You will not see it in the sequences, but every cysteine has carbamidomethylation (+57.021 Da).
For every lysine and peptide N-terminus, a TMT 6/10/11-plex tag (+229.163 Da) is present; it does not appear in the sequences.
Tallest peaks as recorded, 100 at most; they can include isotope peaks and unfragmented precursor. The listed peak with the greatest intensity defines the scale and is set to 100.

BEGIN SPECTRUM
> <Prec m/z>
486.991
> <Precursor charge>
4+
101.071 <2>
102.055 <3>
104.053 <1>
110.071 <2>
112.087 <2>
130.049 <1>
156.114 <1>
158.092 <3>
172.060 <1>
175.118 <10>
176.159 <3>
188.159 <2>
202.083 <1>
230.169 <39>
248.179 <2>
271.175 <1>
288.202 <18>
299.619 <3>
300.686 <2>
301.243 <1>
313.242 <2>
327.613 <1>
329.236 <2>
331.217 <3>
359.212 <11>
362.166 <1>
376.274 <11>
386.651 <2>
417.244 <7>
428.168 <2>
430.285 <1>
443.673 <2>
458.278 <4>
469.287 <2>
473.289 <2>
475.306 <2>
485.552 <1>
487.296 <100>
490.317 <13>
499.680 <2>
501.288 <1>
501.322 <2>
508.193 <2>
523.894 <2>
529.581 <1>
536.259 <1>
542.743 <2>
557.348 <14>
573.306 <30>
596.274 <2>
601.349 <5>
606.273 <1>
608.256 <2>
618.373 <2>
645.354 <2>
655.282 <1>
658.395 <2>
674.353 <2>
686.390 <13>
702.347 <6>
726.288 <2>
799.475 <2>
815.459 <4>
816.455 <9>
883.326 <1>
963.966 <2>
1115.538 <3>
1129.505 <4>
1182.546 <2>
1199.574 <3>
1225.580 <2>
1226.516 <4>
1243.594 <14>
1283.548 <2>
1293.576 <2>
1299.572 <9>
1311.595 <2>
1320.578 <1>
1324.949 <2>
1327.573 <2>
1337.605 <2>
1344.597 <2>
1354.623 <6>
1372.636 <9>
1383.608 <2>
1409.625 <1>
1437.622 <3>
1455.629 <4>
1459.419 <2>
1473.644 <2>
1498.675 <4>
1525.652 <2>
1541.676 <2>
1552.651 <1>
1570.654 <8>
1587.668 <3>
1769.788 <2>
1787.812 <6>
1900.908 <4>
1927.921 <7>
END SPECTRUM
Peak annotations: none made
Hits: none found
Precursor neutral mass: 1943.935 Da

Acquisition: The sample comes from Nematostella vectensis. Recorded for this sample: material: decellularized mesoglea (extracellular matrix). Protease: trypsin. MS used: Q Exactive.